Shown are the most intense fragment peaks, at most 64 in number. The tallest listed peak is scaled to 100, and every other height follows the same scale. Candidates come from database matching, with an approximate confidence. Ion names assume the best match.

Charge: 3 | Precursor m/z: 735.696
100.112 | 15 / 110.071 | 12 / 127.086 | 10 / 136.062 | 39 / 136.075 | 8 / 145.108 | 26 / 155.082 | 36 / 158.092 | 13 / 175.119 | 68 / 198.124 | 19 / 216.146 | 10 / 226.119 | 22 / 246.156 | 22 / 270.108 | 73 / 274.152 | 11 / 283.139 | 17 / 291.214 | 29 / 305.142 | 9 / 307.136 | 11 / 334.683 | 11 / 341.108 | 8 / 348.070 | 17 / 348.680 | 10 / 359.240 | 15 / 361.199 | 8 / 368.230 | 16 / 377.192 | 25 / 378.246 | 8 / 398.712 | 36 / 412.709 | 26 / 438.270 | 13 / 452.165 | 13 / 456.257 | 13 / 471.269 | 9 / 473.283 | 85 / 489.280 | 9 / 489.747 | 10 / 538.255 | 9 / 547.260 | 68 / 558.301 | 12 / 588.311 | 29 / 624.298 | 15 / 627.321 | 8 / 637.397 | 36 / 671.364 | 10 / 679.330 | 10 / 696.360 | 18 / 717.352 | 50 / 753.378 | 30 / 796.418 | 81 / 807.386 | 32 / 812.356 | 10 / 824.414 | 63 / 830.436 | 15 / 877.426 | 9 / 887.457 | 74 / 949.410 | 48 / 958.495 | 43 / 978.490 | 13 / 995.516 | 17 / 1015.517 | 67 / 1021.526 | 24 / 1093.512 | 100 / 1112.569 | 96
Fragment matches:
m/z 110.07: Imm-H
m/z 127.09: int(PG-CO)
m/z 145.11: tag ion
m/z 155.08: int(PG)
m/z 158.09: y1-NH3
m/z 175.12: y1
m/z 226.12: int(GAP)
m/z 246.16: y2
m/z 270.11: int(PGD)
m/z 283.14: int(GAPG)
m/z 348.68: b4²⁺
m/z 359.24: y3
m/z 377.19: b5²⁺
m/z 412.71: b6²⁺
m/z 438.27: b2
m/z 456.26: y4-NH3
m/z 473.28: y4
m/z 489.75: b8²⁺
m/z 538.26: b9-H2O²⁺
m/z 547.26: b9²⁺
m/z 588.31: y5
m/z 624.30: b11²⁺
m/z 679.33: b4-NH3
m/z 696.36: b4
m/z 717.35: y6
m/z 753.38: b5
m/z 796.42: a6
m/z 807.39: b6-NH3
m/z 824.41: b6
m/z 830.44: y7
m/z 887.46: y8
m/z 958.50: y9
m/z 978.49: b8
m/z 1015.52: y10
m/z 1093.51: b9
m/z 1112.57: y11
Match: [+144.1021]-HREEGAPGDPGAGLEDNLAR, almost certain, 99%
Modified residues: an iTRAQ 4-plex tag on the N-terminus; Molecular formula: C88[13C]3H145N30[15N]O33; Cleavages seen: 16 of 19; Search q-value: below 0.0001

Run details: Sample from Mus musculus. Experimental condition: material: sperm; itraq mix: Cmtm4 knockout and wild type. Proteolysis: trypsin. Note that the instrument was Q Exactive.